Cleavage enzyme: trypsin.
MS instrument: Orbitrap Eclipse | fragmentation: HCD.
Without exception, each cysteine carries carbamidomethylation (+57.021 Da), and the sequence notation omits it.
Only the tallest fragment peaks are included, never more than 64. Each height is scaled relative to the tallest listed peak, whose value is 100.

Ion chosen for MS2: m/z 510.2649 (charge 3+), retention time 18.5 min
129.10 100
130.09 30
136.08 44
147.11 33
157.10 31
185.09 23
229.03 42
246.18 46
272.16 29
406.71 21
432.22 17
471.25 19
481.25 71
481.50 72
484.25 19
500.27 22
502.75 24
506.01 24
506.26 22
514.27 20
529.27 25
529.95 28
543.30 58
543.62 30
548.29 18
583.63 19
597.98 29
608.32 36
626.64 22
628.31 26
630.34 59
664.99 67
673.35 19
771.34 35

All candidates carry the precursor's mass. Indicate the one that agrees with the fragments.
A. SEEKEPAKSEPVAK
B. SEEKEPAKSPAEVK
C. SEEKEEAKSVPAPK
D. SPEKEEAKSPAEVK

Candidate D: SPEKEEAKSPAEVK. Match counts for b and y ions: 4 for A, 5 for B, 1 for C and 7 for D.

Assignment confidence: 0.99
Marked peaks: {"y1-H2O+": 129.10, "y13+++": 481.25, "y6+": 630.34, "y5+": 543.30, "y2+": 246.18, "y11++": 608.32, "b7+": 771.34, "y1+": 147.11, "a2+": 157.10, "y1-NH3+": 130.09, "y5++": 272.16, "b2+": 185.09, "y9-NH3++": 471.25}